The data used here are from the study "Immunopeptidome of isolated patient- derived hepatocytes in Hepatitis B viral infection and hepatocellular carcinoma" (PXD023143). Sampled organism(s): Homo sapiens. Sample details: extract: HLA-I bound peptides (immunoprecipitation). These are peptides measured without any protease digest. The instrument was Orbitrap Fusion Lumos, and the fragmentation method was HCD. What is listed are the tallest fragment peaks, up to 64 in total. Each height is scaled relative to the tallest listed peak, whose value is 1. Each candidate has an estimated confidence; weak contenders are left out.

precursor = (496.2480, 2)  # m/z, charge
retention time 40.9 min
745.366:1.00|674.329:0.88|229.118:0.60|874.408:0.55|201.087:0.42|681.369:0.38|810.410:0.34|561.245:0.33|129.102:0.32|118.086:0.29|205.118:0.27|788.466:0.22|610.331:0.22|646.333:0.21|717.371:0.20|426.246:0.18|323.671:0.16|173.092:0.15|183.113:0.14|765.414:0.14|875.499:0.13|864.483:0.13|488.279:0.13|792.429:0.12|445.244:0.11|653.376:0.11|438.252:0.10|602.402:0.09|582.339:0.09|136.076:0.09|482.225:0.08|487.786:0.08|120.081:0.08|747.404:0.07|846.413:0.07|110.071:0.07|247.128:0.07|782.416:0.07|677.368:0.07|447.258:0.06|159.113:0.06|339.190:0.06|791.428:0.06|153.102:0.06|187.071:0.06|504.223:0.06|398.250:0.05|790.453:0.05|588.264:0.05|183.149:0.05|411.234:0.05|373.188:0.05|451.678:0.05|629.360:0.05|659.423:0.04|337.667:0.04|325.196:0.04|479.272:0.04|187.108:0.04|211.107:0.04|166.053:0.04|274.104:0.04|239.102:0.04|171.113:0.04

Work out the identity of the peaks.
y1 (118.09) | y2 (247.13) | b2 (201.09) | b4 (504.22) | b6 (674.33) | b6++ (337.67) | b7 (745.37) | b7++ (373.19) | b8 (874.41) | y2-H2O (229.12) | b6-CH4SO (610.33) | b7-CH4SO (681.37) | b8-CH4SO (810.41) | a2 (173.09) | a6 (646.33) | a7 (717.37) | a8 (846.41) | int IG (171.11) | int RIGA (398.25)

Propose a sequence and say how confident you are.
- EAM(ox)RIGAEV (90%)

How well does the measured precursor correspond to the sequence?
The m/z calculates to 496.2475, so the error is +1.0 ppm.

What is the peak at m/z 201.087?
Ion b2 is the peak at m/z 201.087: the first 2 residues (EA), charge 1+.

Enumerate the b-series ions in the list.
b2, b4, b6, b7 and b8.

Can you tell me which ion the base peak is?
m/z 745.366: b7, the first 7 residues (EAMRIGA), charge 1+.